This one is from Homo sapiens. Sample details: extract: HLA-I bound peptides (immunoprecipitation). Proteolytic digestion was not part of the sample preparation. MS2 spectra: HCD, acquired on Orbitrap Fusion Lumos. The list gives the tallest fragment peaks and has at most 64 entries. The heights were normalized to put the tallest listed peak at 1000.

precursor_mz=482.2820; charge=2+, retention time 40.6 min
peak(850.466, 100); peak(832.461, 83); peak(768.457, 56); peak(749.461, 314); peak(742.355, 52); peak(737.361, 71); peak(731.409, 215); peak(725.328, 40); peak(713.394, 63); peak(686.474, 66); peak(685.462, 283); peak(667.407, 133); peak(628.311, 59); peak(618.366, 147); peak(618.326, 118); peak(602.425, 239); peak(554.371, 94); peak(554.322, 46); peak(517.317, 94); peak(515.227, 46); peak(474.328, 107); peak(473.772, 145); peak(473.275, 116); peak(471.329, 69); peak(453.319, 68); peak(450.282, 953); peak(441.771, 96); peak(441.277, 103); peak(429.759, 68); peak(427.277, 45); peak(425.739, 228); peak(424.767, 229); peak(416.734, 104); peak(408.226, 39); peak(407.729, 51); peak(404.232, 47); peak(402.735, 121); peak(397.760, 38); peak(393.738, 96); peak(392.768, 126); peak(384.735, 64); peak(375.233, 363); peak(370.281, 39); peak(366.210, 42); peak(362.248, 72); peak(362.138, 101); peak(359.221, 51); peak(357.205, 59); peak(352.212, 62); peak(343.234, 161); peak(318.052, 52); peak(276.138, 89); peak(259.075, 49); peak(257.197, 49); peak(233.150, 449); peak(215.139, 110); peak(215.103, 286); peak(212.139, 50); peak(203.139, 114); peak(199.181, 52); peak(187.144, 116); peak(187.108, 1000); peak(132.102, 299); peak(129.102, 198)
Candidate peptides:
#1 DVM(+15.99)KKITI | 99%
Monoisotopic mass: 962.5471 Da
Error: +2.5 ppm
Explained intensity: 70%
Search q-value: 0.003
From protein: Sphingosine-1-phosphate phosphatase 1 (SGPP1, Q9BX95)
Location: 381-388
Organism: Homo sapiens
Interpreted peaks: 132.102 [y1]; 233.150 [y2]; 474.328 [y4]; 602.425 [y5]; 749.461 [y6]; 375.233 [y6²⁺]; 424.767 [y7²⁺]; 215.103 [b2]; 362.138 [b3]; 618.326 [b5]; 731.409 [b6]; 366.210 [b6²⁺]; 832.461 [b7]; 416.734 [b7²⁺]; 215.139 [y2-H2O]; 685.462 [y6-CH4SO]; 343.234 [y6-CH4SO²⁺]; 392.768 [y7-CH4SO²⁺]; 357.205 [b6-H2O²⁺]; 768.457 [b7-CH4SO]; 407.729 [b7-H2O²⁺]; 187.108 [a2]; 450.282 [p-CH4SO²⁺]; 473.275 [p-H2O²⁺]; 473.772 [p-NH3²⁺]; 257.197 [int. KK]; 276.138 [int. M(+15.99)K]; 370.281 [int. KKI]; 404.232 [int. M(+15.99)KK]; 471.329 [int. KKIT]; 517.317 [int. M(+15.99)KKI]